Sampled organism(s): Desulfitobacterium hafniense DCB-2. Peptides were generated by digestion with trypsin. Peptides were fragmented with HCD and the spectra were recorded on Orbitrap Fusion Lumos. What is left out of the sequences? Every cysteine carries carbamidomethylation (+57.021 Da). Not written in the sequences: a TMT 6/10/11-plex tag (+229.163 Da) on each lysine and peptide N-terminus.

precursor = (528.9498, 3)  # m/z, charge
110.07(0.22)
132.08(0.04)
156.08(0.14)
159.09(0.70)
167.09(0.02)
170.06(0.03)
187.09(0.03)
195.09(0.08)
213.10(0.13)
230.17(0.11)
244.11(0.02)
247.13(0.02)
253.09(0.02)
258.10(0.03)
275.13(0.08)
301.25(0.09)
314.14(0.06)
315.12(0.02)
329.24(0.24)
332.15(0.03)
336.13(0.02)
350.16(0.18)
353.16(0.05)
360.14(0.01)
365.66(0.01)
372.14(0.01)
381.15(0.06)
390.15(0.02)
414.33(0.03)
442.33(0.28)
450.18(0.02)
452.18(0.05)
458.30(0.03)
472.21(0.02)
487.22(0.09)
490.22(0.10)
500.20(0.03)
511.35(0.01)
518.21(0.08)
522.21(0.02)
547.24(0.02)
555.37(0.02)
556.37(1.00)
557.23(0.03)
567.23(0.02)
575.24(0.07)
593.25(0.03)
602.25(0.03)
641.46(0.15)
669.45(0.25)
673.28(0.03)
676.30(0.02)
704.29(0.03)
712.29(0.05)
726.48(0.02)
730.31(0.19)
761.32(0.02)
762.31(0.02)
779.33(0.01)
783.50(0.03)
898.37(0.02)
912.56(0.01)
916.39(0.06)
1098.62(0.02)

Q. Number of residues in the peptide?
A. Length: 12 residues.

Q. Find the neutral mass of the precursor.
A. 1583.828 Da = 3 × (m/z − 1.00728).

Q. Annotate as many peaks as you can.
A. 110.07 immonium H, 156.08 y1, 159.09 immonium W, 195.09 y2-H2O, 213.10 y2, 230.17 whole tag, 244.11 y4++, 247.13 int HH-CO, 253.09 int DH, 275.13 int HH, 301.25 a1, 329.24 b1, 332.15 y3-H2O, 350.16 y3, 365.66 y7++, 381.15 int GADH, 390.15 int DHH, 414.33 a2, 442.33 b2, 487.22 y4, 556.37 b3, 602.25 y5, 641.46 a4, 669.45 b4, 673.28 y6, 712.29 y7-H2O, 730.31 y7, 898.37 y8-H2O, 912.56 b6, 916.39 y8, 1098.62 b8

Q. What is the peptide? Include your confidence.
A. VINIWGADHHGH (confidence 0.99)

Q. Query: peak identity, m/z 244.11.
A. For m/z 244.11, the assignment is y4++: the last 4 residues (HHGH), charge 2+.

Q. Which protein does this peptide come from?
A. Arginine--tRNA ligase (argS, B8FZ89), residues 338 to 349.

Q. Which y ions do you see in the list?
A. y1, y2, y3, y4, y5, y6, y7 and y8.

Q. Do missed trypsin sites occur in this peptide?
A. No site was missed.